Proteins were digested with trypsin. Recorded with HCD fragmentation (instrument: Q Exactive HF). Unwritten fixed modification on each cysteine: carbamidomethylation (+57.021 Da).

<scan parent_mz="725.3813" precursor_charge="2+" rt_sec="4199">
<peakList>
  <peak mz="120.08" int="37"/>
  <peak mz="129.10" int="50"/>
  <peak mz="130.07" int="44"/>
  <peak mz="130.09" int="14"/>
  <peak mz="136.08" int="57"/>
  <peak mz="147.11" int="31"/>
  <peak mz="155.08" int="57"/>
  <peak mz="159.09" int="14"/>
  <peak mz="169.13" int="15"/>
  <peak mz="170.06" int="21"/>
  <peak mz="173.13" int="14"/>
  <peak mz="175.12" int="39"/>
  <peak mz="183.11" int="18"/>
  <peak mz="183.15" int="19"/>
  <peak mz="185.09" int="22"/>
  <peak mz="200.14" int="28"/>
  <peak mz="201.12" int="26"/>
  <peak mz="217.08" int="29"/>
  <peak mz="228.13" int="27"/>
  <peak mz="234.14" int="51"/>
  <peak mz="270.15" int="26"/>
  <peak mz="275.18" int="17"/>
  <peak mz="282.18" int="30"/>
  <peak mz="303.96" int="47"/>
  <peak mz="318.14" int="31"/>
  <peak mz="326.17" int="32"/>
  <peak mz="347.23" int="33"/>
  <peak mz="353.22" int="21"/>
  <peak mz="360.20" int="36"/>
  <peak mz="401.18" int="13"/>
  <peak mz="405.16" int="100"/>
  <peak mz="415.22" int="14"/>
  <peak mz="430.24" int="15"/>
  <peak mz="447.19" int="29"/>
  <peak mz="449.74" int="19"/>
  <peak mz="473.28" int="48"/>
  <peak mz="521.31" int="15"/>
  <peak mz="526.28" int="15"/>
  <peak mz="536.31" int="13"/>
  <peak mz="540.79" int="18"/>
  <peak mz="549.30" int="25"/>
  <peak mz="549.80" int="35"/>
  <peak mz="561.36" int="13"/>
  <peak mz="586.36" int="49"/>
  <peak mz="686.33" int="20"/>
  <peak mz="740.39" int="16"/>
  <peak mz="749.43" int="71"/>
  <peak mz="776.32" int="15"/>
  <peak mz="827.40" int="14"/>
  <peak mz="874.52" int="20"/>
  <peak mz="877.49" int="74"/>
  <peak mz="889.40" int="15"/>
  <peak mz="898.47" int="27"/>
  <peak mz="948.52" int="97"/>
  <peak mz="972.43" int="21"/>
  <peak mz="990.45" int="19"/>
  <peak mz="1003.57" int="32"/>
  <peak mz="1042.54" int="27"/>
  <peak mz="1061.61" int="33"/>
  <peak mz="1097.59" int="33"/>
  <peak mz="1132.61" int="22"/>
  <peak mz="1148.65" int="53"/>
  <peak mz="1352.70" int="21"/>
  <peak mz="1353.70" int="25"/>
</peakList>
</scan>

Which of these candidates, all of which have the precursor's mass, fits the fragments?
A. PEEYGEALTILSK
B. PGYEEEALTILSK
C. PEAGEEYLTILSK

Option B: PGYEEEALTILSK. Matches (b and y ions) = 9 for A, 14 for B and 8 for C.

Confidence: confident, 99%
Fragment ions:
y1+: 147.11
y2+: 234.14
y3+: 347.23
y5+: 561.36
y8+: 874.52
y9+: 1003.57
y10+: 1132.61
y12+: 1352.70
b2+: 155.08
b3+: 318.14
b4+: 447.19
b7+: 776.32
b8+: 889.40
b9+: 990.45
y1-H2O+: 129.10
y1-NH3+: 130.09
b9-H2O+: 972.43
immonium Y: 136.08
y12+ M+1: 1353.70